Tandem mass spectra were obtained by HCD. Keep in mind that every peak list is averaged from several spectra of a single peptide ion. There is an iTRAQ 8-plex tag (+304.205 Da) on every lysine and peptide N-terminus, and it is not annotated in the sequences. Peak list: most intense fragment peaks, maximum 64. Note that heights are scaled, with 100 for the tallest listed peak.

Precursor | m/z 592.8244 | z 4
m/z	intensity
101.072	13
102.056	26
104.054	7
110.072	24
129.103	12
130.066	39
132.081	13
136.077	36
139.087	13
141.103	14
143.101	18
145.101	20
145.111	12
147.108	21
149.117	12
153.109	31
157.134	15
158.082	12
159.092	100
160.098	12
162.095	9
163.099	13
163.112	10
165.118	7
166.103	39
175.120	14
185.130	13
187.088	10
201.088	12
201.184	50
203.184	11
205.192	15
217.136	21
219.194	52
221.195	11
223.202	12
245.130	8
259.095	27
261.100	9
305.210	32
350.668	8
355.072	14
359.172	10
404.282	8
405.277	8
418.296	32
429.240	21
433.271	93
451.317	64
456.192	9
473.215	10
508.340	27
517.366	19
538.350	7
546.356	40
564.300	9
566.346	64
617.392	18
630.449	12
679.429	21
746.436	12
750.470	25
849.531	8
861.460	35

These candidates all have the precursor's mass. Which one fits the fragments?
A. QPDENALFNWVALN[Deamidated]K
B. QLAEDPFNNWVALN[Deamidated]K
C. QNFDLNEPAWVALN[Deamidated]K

Answer: B

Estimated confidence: very high, 99%
Matched peaks:
y1: 451.317
y2: 566.346
y3: 679.429
y4: 750.470
y5: 849.531
b1: 433.271
b2: 546.356
b3: 617.392
b4: 746.436
b5: 861.460
a1: 405.277
int(PFN): 359.172
int(PFNN): 473.215
Imm-Q: 101.072
Imm-E: 102.056
Imm-W: 159.092
whole tag: 305.210
Imm-W 13C: 160.098